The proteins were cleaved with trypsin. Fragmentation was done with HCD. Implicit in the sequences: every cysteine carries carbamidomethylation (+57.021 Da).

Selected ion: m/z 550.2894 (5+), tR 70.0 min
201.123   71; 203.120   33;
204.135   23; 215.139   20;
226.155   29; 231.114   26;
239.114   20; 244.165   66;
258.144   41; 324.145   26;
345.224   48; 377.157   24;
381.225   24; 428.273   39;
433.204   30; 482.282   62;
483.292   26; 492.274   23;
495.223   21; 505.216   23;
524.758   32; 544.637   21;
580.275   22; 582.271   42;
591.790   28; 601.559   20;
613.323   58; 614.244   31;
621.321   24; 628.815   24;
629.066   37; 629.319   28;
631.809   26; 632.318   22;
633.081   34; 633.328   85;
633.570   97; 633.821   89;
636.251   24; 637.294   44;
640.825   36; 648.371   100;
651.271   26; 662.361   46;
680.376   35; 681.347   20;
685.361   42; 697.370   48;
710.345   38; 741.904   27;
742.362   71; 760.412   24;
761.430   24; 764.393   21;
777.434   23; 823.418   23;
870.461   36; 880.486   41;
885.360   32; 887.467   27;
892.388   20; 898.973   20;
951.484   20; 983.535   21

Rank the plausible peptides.
TVQQHQMVNQALKEEIKEMHGLR
Assignment confidence: 99%
Competing matches: none close

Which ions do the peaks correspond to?
201.123 b2; 345.224 y3; 482.282 y4; 492.274 y8^2; 524.758 b9-H2O^2; 613.323 y5; 621.321 y10^2; 685.361 y11^2; 741.904 y12^2; 742.362 y6; 764.393 y19^3; 777.434 y13^2; 870.461 y7; 983.535 y8

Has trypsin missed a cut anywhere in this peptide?
n = 2; after K13 and K17.

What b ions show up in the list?
b2.

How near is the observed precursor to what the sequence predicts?
That is an error of +3.6 ppm, since the calculated m/z is 550.2874.

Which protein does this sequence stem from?
BolA-like protein 3 (BOLA3, Q53S33), residues 77 to 99.